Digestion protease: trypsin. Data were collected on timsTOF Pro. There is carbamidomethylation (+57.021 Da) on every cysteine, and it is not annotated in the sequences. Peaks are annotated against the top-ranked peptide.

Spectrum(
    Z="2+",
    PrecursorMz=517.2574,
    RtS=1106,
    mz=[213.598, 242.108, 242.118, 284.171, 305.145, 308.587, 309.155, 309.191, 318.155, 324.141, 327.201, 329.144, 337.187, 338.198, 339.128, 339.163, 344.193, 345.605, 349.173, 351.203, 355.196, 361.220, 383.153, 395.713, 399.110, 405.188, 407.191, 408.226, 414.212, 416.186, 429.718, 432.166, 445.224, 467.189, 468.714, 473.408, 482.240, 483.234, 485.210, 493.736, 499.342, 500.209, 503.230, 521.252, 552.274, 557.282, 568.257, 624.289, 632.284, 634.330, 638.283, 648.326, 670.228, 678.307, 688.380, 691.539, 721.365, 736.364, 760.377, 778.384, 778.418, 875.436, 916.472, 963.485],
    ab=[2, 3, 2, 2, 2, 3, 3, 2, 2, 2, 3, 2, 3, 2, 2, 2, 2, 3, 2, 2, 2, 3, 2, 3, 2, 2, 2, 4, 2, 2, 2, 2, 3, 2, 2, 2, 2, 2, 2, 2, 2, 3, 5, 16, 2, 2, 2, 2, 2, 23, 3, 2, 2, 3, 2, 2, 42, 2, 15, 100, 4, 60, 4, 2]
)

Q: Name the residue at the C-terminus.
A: The residue is arginine (R).

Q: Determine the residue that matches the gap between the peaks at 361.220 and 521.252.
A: Delta = 160.032; match: cysteine (C) with carbamidomethylation (residue mass 160.031).

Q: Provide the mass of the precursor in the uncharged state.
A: From (m/z − 1.00728) × 2 we get 1032.500 Da.

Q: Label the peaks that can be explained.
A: 361.220 is y3 | 521.252 is y4 | 634.330 is y5 | 721.365 is y6 | 778.384 is y7 | 875.436 is y8 | 344.193 is y3-NH3 | 503.230 is y4-H2O | 309.155 is y5-NH3++ | 760.377 is y7-H2O | 429.718 is y8-NH3++ | 329.144 is internal-SPGS | 355.196 is internal-PGSL

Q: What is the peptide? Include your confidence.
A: ASPGSLCSVR
Probability: 99%

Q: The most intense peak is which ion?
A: That's y7 at m/z 778.384, in other words the last 7 residues (GSLCSVR), charge 1+.